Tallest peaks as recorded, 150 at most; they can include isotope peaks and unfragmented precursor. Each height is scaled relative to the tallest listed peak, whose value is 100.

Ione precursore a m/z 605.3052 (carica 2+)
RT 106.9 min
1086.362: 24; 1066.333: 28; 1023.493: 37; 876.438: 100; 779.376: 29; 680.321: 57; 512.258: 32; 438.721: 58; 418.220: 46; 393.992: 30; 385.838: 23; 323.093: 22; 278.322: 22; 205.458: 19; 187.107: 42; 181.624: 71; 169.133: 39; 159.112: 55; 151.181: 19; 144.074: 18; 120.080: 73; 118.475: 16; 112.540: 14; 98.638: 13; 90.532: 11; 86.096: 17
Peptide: SVFPVFDWGR
Confidence: very strong, 99%
Also possible: none found
Modifications: none | Molecular formula: C59H80N14O14 | Monoisotopic mass: 1208.5978 Da | Matched intensity: 58% | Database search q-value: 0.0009 | Observed mass: 1208.596 Da
Explained peaks:
120.080	imm. F
159.112	a2
187.107	b2
418.220	y3
438.721	y7^2+
512.258	y8^2+
680.321	y5
779.376	y6
876.438	y7
1023.493	y8

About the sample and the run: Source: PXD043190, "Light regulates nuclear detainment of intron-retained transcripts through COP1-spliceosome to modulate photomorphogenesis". Source species: Arabidopsis thaliana. Conditions of this sample: genotype: DCS1 overexpression (YFP tag); treatment: immunoprecipitation bait DCS1 (YFP tag). Proteolytic enzyme: trypsin. Tandem mass spectra were obtained on Orbitrap Fusion by means of HCD fragmentation.